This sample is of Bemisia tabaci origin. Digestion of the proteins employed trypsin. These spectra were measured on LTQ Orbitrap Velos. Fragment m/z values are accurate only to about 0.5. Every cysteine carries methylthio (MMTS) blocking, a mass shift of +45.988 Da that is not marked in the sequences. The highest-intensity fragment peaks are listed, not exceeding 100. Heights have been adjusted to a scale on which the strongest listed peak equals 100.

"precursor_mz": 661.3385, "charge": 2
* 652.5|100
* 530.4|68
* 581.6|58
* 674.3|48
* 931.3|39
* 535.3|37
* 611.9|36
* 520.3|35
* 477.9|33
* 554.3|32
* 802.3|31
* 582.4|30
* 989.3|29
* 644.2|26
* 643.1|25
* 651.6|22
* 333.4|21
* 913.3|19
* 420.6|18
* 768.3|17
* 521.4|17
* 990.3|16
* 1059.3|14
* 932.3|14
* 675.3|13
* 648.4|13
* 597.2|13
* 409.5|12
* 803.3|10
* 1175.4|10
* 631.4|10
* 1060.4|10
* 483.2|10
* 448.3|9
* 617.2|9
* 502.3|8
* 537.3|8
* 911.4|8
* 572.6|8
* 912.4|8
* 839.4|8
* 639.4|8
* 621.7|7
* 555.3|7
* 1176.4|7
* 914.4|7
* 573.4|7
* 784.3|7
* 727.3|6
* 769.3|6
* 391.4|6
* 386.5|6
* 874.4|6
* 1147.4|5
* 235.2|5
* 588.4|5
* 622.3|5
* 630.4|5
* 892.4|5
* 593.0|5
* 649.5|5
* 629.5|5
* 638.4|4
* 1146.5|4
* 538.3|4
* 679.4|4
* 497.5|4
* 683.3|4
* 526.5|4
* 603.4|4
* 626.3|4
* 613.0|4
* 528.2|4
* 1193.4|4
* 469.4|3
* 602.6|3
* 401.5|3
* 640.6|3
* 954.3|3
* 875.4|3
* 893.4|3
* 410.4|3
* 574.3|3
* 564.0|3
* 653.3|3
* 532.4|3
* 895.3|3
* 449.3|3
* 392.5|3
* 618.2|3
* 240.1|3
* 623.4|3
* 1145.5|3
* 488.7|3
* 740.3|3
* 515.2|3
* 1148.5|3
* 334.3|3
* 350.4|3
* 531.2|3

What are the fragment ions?
  448.3 y4
  674.3 y6 +PE
  802.3 y7 +K
  931.3 y8 +E
  1059.3 y9 +K
  530.4 y9^2+
  611.9 y10^2+ +Y
  520.3 b4
  648.4 b5 +K
  874.4 b7 +PE
  989.3 b8 +D
  1175.4 b10 +GE
  784.3 y7-H2O
  913.3 y8-H2O
  502.3 b4-H2O
  727.3 b6-H2O
  235.2 a2
  652.5 precursor-H2O^2+
  449.3 y4 isotope
  649.5 b5 isotope
  675.3 y6 isotope
  803.3 y7 isotope
  875.4 b7 isotope
  932.3 y8 isotope
  990.3 b8 isotope
  1060.4 y9 isotope
  1176.4 b10 isotope

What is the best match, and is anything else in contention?
VYKEKPEDGEK, 99%

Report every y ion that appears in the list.
y4, y6, y7, y8, y9 and y10.

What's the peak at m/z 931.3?
It is y8 at m/z 931.3: the last 8 residues (EKPEDGEK), charge 1+.

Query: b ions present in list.
b4, b5, b7, b8 and b10.

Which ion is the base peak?
The peak at m/z 652.5 is assigned to precursor-H2O^2+, which represents the whole peptide after loss of water.